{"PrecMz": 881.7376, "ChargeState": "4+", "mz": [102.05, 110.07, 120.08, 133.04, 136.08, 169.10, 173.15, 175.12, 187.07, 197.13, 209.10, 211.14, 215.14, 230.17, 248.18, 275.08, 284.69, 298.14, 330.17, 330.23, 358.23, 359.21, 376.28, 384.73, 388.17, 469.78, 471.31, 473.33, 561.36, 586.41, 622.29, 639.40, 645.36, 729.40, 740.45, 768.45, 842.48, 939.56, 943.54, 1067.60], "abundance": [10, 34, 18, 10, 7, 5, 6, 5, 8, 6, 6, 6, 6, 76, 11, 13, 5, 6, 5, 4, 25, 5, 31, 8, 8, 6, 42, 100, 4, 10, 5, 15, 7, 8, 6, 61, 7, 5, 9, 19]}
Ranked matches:
1. [TMT6plex]-QLPAEIGELC[Carbamidomethyl]NLITLDVAHNQLEHLPK[TMT6plex] | 90%
Modified residues: a TMT 6/10/11-plex tag on the N-terminus, carbamidomethylation on C10 and a TMT 6/10/11-plex tag on K27
Theoretical neutral mass: 3522.9274 Da
Precursor error: -1.7 ppm
Explained intensity: 81%
Taxon: Homo sapiens
Order not shown by the fragments: P3-A4, I6-E8, L9-H24
Assignments: 102.05 (imm(E)) | 110.07 (imm(H)) | 133.04 (imm(C(cam))) | 169.10 (internal PA) | 187.07 (internal GE) | 197.13 (internal IT-H2O) | 209.10 (internal AH) | 211.14 (internal LP) | 215.14 (internal IT) | 230.17 (whole tag) | 275.08 (internal C[Carbamidomethyl]N) | 298.14 (internal PAE) | 330.17 (internal TLD) | 330.23 (a1) | 358.23 (b1) | 376.28 (y1) | 388.17 (internal LC[Carbamidomethyl]N) | 471.31 (b2) | 473.33 (y2) | 586.41 (y3) | 639.40 (b4) | 740.45 (a5) | 768.45 (b5) | 1067.60 (b8)

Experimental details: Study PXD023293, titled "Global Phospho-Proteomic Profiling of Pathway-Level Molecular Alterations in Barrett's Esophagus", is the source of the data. Organism of origin: Homo sapiens. The sample: material: esophageal biopsy; multiplexed: Barrett's esophagus, paired adjacent normal and non-Barrett's control biopsies. Enzymatic digestion was performed using trypsin. Spectra from Q Exactive HF-X. Multiply charged fragments may be listed at their singly charged m/z, since the data were charge-deconvoluted.